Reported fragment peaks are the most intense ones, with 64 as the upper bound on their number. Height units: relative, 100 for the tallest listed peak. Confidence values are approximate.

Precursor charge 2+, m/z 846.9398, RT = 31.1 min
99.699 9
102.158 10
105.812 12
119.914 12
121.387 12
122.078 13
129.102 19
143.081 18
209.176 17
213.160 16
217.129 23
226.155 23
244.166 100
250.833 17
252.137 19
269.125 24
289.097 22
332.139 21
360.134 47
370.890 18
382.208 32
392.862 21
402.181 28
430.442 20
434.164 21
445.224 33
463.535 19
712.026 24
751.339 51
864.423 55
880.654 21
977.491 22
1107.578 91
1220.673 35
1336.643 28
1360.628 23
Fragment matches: 244.166 -> y2 +PK | 1107.578 -> y10 | 1220.673 -> y11 +L | 143.081 -> b2 +AA | 360.134 -> b4 +GC[Carbamidomethyl] | 1336.643 -> b13 | 129.102 -> y1-H2O | 226.155 -> y2-H2O | 332.139 -> a4 | 289.097 -> AGC[Carbamidomethyl] internal | 402.181 -> AGC[Carbamidomethyl]I internal
Possible identities:
#1 AAGC[Carbamidomethyl]ILPVSHSQDIPK | 90%
Modifications: carbamidomethylation on C4
Molecular formula: C73H121N21O23S
Calculated monoisotopic mass: 1691.8665 Da
Error: -0.9 ppm
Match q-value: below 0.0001
Protein match: Diadenylate cyclase (dacA, A0A1P8JIW7)
Location: 185-200
Measured neutral mass: 1691.865 Da

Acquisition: Organism of origin: Prevotella intermedia ATCC 25611 = DSM 20706. Protein cleavage by trypsin. Instrument | Orbitrap Fusion Lumos.